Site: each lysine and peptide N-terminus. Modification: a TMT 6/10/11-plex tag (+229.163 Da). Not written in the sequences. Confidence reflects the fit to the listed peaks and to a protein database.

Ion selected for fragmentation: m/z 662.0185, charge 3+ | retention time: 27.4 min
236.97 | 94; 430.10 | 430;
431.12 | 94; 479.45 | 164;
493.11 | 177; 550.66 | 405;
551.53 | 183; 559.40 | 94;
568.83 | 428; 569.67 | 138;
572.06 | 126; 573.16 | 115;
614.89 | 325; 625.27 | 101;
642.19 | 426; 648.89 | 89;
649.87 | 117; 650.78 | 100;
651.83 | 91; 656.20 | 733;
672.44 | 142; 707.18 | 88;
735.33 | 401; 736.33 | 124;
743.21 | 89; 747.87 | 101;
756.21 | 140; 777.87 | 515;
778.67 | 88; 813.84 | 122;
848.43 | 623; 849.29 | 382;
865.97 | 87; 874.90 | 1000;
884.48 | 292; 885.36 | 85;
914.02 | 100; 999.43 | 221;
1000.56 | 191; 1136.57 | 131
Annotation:
y4 430.10
y6 642.19
y7 756.21
y8 884.48
y9 999.43
y10 1136.57
y10(2+) 568.83
b5 735.33
b6 848.43
b7(2+) 493.11
b8(2+) 550.66
b9(2+) 614.89
b12(2+) 777.87
b13(2+) 813.84
y11(2+) or y6-NH3 625.27
precursor-H2O(3+) 656.20
b5 isotope 736.33
b6 isotope 849.29
y8 isotope 885.36
Potential peptides:
1) AASIYLHDQNPDAALR (0.99)
Mods: only the fixed ones
Elemental formula: C84[13C]4H139N24[15N]O27
Share of listed intensity explained: 65%
Protein match: Coatomer subunit epsilon (COPE, O14579)
Protein positions: 123-138
Organism: Homo sapiens
Peptide ends: one end was not made by the enzyme
Residues whose order the peaks leave open: A1-Y5, P11-D12, A14-R16

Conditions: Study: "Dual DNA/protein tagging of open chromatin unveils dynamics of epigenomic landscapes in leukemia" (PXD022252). Organism(s): Homo sapiens. The digesting enzyme was trypsin. Instrument used: LTQ Orbitrap. Fragmentation used: CID. Low-resolution MS/MS; allow 0.5 m/z on fragment masses.